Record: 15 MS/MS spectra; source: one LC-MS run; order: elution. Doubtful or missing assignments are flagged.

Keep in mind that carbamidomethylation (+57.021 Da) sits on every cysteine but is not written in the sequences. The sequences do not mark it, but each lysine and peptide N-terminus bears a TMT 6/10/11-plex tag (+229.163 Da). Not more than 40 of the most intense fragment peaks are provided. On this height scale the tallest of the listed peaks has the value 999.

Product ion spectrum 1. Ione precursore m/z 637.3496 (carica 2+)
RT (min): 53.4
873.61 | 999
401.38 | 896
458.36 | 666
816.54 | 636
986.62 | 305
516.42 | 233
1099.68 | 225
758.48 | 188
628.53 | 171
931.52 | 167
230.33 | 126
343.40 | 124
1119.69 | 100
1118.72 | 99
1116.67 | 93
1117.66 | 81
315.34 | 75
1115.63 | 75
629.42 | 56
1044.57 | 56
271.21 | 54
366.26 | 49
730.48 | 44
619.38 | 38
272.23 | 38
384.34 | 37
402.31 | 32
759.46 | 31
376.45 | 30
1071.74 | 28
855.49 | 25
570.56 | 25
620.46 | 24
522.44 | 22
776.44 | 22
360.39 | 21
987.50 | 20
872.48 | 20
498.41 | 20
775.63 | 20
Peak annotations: y3 at 401.38, y4 at 516.42, y7 at 816.54, y8 at 931.52, b1 at 343.40, b2 at 458.36, b5 at 758.48, b6 at 873.61, b7 at 986.62, b8 at 1099.68, y2-NH3 at 271.21, y3-NH3 at 384.34, y4-H2O at 498.41, b6-H2O at 855.49, a1 at 315.34, a5 at 730.48, a8 at 1071.74, precursor-H2O^2 at 628.53, y3 M+1 at 402.31, b7 M+1 at 987.50
Top candidate: LDGNQ(deam)DLIR, 98%
PTMs: deamidation on Q5
Formula: C51[13C]4H93N14[15N]O19
Error: -2.4 ppm
Taxon: Mus musculus

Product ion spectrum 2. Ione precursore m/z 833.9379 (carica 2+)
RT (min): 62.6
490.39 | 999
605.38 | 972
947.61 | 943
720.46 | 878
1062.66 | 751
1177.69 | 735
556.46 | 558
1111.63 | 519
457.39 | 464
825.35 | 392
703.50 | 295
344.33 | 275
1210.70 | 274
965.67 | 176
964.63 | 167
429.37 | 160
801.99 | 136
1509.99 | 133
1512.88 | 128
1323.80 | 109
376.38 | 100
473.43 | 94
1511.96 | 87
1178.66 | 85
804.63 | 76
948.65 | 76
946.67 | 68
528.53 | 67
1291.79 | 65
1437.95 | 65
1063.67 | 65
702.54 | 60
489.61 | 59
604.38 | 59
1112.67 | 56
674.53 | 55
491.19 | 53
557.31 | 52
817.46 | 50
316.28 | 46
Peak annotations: y1 at 376.38, y2 at 490.39, y3 at 605.38, y4 at 720.46, y6 at 964.63, y7 at 1111.63, y8 at 1210.70, y9 at 1323.80, b1 at 344.33, b2 at 457.39, b3 at 556.46, b4 at 703.50, b6 at 947.61, b7 at 1062.66, b8 at 1177.69, b9 at 1291.79, y2-NH3 at 473.43, y4-H2O at 702.54, y5-H2O at 817.46, y6-H2O at 946.67, a1 at 316.28, a2 at 429.37, a3 at 528.53, a5 at 804.63, precursor-H2O^2 at 825.35, b3 M+1 at 557.31, b6 M+1 at 948.65, b7 M+1 at 1063.67, y7 M+1 at 1112.67, b8 M+1 at 1178.66
Top candidate: NLVFEDN(deam)DNK, 99%
PTMs: deamidation on N7
Formula: C67[13C]8H117N15[15N]2O25
Error: -0.2 ppm
Taxon: Mus musculus

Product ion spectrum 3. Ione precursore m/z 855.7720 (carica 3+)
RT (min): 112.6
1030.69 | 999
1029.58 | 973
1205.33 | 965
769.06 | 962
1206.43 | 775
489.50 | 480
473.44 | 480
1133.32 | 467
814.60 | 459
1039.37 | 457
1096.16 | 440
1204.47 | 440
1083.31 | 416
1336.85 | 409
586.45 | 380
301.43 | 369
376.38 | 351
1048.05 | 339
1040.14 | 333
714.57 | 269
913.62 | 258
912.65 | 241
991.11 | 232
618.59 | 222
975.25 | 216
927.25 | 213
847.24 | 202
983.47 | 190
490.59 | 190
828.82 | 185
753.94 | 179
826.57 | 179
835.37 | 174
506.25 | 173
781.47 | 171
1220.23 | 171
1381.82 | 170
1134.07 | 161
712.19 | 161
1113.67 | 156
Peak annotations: -
Top candidate: none found

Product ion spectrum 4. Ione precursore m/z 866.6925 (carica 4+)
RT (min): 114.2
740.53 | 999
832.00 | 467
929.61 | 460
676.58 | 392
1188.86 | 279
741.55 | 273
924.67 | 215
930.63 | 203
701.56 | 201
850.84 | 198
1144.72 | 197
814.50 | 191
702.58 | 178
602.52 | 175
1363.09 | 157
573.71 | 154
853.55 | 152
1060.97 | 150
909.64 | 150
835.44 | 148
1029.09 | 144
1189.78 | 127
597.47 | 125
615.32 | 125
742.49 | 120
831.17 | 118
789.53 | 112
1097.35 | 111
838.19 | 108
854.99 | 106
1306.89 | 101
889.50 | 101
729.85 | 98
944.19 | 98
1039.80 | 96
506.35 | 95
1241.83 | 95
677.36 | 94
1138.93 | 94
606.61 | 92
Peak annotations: y4 at 506.35, y6 at 740.53, y7 at 853.55, y8 at 924.67, y10 at 1144.72, y18^2 at 1060.97, y20^2 at 1138.93, b4 at 602.52, b5 at 701.56, b6 at 814.50, b7 at 929.61, b24^2 at 1363.09, y6 M+1 at 741.55, b7 M+1 at 930.63
Top candidate: TTGIVLDSGDGVTHNVPIYEGYALPHAIM(ox)R plus a sodium ion in place of a proton (+21.982 Da), site not determined, 40%

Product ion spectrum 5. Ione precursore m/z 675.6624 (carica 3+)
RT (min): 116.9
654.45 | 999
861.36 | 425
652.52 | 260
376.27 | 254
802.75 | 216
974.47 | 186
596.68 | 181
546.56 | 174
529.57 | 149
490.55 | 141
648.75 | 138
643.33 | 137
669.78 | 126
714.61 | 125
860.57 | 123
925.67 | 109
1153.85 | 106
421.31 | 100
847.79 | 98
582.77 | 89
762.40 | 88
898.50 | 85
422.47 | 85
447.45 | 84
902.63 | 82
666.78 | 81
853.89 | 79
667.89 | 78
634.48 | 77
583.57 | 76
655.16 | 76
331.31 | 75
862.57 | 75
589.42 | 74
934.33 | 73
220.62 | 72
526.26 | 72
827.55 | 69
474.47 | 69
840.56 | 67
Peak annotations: y7 at 861.36, y15^2 at 847.79, b1 at 331.31, b3 at 529.57, b5 at 714.61, b6 at 827.55, b9^2 at 582.77, b10^2 at 648.75, b14^2 at 860.57, precursor-H2O^3 at 669.78
Top candidate: TVVGQITVDMM(ox)YGGMR, carrying a sodium ion in place of a proton (+21.982 Da) at an undetermined site, 30%; or TVVGQITVDM(ox)MYGGMR + a sodium ion in place of a proton (+21.982 Da) (site open), 5%

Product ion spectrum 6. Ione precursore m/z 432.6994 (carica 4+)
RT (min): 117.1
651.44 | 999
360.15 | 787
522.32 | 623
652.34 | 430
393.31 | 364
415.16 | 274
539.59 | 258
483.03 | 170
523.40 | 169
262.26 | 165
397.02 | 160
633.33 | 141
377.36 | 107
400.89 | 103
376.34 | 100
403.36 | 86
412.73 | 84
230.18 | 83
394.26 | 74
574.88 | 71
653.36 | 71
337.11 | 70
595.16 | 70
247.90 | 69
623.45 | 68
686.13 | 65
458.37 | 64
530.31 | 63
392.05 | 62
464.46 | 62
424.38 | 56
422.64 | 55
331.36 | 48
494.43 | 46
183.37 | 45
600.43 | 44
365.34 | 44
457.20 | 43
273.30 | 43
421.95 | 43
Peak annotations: y2 at 262.26, y3 at 415.16, y6^2 at 360.15, y8^2 at 483.03, y9^2 at 539.59, b1 at 393.31, b2 at 522.32, b3 at 651.44, b3-H2O at 633.33, a1 at 365.34, a2 at 494.43, a3 at 623.45, b1 M+1 at 394.26, b2 M+1 at 523.40, b3 M+1 at 652.34
Top candidate: YEELFPAFSDSR plus a calcium ion in place of two protons (+37.947 Da), site not determined, 90%
Taxon: Mus musculus

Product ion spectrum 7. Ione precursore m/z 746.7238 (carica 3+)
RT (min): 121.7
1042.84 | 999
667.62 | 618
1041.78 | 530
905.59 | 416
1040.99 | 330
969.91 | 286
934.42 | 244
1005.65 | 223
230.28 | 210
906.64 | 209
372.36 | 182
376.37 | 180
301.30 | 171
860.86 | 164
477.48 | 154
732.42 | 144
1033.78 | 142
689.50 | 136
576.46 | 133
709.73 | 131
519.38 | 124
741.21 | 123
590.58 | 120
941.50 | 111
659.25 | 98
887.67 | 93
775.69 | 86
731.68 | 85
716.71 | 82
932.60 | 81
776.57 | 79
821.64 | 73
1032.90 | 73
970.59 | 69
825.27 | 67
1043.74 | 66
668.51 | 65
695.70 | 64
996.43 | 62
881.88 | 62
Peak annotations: -
Top candidate: none found

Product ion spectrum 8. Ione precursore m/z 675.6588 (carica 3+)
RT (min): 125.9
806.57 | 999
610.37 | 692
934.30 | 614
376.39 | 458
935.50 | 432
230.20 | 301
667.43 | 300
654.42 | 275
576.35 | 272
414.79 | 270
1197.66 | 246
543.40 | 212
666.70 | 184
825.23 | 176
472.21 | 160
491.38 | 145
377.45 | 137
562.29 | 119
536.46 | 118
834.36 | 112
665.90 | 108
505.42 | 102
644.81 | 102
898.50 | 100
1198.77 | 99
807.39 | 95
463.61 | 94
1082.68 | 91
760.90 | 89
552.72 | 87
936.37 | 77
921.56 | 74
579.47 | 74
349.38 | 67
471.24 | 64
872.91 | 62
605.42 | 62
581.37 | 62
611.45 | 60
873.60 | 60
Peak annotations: -
Top candidate: unknown

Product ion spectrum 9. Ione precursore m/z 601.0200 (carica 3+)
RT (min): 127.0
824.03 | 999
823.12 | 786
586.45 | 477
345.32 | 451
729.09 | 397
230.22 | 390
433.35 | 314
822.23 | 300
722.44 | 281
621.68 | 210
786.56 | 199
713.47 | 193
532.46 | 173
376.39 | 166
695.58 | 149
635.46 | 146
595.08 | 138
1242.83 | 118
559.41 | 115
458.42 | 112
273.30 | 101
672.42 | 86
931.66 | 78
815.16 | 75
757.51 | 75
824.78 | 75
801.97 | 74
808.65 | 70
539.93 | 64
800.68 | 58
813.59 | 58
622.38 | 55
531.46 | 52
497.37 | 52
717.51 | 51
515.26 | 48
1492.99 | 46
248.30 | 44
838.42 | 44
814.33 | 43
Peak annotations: -
Top candidate: unidentified

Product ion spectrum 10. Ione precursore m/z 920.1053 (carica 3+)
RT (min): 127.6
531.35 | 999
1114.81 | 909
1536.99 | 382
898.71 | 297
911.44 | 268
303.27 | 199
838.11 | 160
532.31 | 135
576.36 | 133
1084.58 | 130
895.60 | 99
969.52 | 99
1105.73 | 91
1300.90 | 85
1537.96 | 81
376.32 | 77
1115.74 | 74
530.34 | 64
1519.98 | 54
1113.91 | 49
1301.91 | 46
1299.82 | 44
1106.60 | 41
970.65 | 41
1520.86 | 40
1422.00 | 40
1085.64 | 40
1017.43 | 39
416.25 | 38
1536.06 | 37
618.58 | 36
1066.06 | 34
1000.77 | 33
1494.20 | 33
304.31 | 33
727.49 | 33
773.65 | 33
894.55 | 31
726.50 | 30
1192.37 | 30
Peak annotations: y1 at 376.32, y3 at 618.58, y5 at 894.55, y12^2 at 838.11, y13^2 at 895.60, y15^2 at 1017.43, y16^2 at 1066.06, y17^2 at 1114.81, b1 at 416.25, b2 at 531.35, b6 at 969.52, b7 at 1084.58, b18^2 at 1192.37, y17-H2O^2 at 1105.73, b2 M+1 at 532.31, b6 M+1 at 970.65, b7 M+1 at 1085.64
Top candidate: WDPPEDDGGCEIQNYILEK and a sodium ion in place of a proton (+21.982 Da), position not fixed by the fragments, 90%
Taxon: Mus musculus

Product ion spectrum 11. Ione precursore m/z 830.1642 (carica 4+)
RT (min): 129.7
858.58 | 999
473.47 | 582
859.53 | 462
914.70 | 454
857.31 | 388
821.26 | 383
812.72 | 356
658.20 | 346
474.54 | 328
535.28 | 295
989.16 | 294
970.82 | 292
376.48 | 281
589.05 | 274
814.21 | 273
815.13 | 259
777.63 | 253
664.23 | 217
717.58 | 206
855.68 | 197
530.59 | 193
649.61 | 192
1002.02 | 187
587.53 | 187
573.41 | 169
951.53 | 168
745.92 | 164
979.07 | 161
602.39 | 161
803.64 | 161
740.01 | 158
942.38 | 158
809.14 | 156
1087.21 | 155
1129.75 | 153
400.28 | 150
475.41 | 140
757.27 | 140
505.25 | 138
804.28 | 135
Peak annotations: y4 at 535.28, y6^2 at 400.28, y9^2 at 573.41, y12^2 at 745.92, y13^2 at 803.64, b6 at 858.58, b8^2 at 658.20, b11^2 at 857.31, b12^2 at 914.70, b13^2 at 979.07, b15^2 at 1087.21, a4 at 602.39, b6 M+1 at 859.53
Top candidate: SSILLDVKPWDDETDM(ox)AQLETCVR, carrying a sodium ion in place of a proton (+21.982 Da) at an undetermined site, 40%

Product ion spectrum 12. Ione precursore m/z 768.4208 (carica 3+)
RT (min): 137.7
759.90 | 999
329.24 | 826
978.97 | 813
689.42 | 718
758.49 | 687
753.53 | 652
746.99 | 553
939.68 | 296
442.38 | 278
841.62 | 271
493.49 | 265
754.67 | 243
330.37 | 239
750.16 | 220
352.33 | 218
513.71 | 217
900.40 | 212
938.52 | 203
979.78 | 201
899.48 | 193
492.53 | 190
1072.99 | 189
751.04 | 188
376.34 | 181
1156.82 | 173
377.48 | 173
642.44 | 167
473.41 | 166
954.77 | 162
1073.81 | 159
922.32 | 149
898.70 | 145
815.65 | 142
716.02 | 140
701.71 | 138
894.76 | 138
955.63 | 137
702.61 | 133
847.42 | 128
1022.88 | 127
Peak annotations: y3 at 329.24, y4 at 442.38, y7 at 753.53, y9 at 938.52, b4 at 642.44, b16-H2O^2 at 922.32, y7 M+1 at 754.67
Top candidate: ISIVESCFGAAGQPLTIPGR as its M+1 isotope, 60%

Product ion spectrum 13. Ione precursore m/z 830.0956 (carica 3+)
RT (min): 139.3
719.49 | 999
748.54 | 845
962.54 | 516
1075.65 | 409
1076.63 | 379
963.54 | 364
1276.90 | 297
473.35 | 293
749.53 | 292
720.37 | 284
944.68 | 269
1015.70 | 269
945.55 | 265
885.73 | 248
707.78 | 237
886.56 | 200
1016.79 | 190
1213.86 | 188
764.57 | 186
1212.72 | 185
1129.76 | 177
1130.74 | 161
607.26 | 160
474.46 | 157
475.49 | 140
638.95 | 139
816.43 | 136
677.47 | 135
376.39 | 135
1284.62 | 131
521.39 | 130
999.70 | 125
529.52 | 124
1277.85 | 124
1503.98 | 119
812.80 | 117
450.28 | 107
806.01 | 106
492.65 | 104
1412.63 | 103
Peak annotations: y6 at 719.49, y8 at 962.54, y9 at 1075.65, y10 at 1212.72, y10^2 at 607.26, b2 at 450.28, b3 at 521.39, b5 at 748.54, b7 at 944.68, b8 at 1015.70, b9 at 1129.76, b10 at 1276.90, b10^2 at 638.95, b11^2 at 707.78, b14^2 at 885.73, y7-H2O at 816.43, y6 M+1 at 720.37, b5 M+1 at 749.53, y8 M+1 at 963.54, b8 M+1 at 1016.79, b10 M+1 at 1277.85
Top candidate: GYALNPVANFHLQN(deam)GAVMWR, 95%
PTMs: deamidation on N14
Formula: C111[13C]4H171N30[15N]O29S
Error: -1.4 ppm
Taxon: Mus musculus

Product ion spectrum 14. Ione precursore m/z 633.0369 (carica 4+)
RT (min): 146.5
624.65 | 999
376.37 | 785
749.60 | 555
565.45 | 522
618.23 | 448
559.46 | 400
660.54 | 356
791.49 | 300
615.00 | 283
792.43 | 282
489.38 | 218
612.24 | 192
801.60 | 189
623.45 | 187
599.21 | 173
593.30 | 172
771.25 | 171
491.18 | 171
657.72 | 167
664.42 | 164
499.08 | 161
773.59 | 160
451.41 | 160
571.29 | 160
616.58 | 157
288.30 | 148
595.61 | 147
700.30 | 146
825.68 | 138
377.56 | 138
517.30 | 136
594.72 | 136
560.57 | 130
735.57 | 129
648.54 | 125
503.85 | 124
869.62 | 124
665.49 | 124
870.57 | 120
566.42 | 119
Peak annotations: y2 at 288.30, y3 at 451.41, y4 at 565.45, y5 at 664.42, y6 at 735.57, y12^2 at 801.60, b3 at 559.46, b4 at 660.54, b5 at 791.49, b3 M+1 at 560.57, y4 M+1 at 566.42
Top candidate: SIETMHMEYFEEAVNYLR and a calcium ion in place of two protons (+37.947 Da), position not fixed by the fragments, 90%
Taxon: Mus musculus

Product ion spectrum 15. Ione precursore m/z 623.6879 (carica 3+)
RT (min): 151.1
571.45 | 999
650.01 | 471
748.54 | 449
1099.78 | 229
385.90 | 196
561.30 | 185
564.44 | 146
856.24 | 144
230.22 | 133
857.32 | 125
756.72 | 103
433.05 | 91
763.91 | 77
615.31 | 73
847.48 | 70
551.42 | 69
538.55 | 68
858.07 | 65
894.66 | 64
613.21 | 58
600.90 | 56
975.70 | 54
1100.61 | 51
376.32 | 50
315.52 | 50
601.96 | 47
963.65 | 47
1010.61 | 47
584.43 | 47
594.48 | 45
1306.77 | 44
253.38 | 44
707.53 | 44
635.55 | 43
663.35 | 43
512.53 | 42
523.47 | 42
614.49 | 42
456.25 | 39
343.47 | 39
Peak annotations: y1 at 376.32, y3 at 564.44, y4 at 635.55, y5 at 748.54, y10^2 at 650.01, y11^2 at 707.53, y12^2 at 763.91, b1 at 343.47, b3 at 571.45, b8^2 at 561.30, y9-H2O^2 at 584.43
Top candidate: ILDISNVDLAMGK and a sodium ion in place of a proton (+21.982 Da), position not fixed by the fragments, 90%
Taxon: Mus musculus

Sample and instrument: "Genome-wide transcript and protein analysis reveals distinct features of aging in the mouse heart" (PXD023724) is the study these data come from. Species of origin: Mus musculus. Whole hearts lysed in SDS buffer, reduced/alkylated, methanol/chloroform precipitated, Lys-C/trypsin digested, TMT 10-plex labelled, basic reversed-phase fractionated into 24 fractions, LC-MS/MS on Orbitrap Fusion. Sample conditions: strain: Diversity Outbred; material: heart; mixed in run: 10 mice of ages 6, 12 and 18 months, both sexes. The proteins had been digested by trypsin. Fragmentation by CID; spectra measured on Orbitrap Fusion. Fragment m/z values are accurate only to about 0.5.